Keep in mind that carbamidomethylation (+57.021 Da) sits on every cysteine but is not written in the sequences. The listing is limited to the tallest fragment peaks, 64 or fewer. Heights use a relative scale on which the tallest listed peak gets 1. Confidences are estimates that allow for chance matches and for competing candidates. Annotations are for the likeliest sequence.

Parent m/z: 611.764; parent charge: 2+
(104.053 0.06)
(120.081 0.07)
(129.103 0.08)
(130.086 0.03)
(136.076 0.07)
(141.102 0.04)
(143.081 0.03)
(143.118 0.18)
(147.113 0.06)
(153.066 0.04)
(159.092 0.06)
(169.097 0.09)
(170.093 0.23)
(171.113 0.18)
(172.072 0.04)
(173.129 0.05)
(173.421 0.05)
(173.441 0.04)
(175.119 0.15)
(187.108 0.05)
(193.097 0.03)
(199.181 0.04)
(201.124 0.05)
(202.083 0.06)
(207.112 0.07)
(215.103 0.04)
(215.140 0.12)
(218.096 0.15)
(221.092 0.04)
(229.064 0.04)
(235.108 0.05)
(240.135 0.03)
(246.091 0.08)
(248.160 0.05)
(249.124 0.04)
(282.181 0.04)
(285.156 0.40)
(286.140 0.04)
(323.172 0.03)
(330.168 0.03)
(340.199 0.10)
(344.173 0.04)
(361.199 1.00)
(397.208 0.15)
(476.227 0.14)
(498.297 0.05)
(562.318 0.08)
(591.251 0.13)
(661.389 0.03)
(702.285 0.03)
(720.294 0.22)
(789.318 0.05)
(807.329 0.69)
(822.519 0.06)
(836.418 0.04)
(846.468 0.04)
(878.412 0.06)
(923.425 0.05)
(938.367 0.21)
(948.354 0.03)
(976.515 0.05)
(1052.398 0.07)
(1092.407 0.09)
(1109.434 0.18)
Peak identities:
175.119,y1 +R
361.199,y2 +W
476.227,y3 +D
591.251,y4 +D
720.294,y5 +E
807.329,y6 +S
938.367,y7 +M
1109.434,y9 +GN
171.113,b2 +LG
285.156,b3 +N
344.173,y2-NH3
702.285,y5-H2O
789.318,y6-H2O
1092.407,y9-NH3
143.118,a2
172.072,internal GN
218.096,internal NM-CO
246.091,internal NM
104.053,imm M
159.092,imm W
Peptide call: LGNMSEDDWR
Est. probability: 0.99
Mods: none; Calculated monoisotopic mass: 1221.5084 Da; Explained intensity: 62%; Protein: Succinate dehydrogenase [ubiquinone] flavoprotein subunit 1, mitochondrial (SDH1-1, O82663); Taxon: Arabidopsis thaliana; Precursor neutral mass: 1221.513 Da; Order taken from the database: none

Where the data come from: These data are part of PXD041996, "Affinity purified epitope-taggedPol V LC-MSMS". Species of origin: Arabidopsis thaliana. Conditions of this sample: strain: T87 cell line; material: cultured cells; genotype: stably expressing 3xFLAG-10xHis-NRPE1 and GFP; extract: anti-FLAG affinity purified Pol V complex; medium: JPL3 medium. Proteins were proteolysed with trypsin. Instrument: Q Exactive; fragmentation: HCD.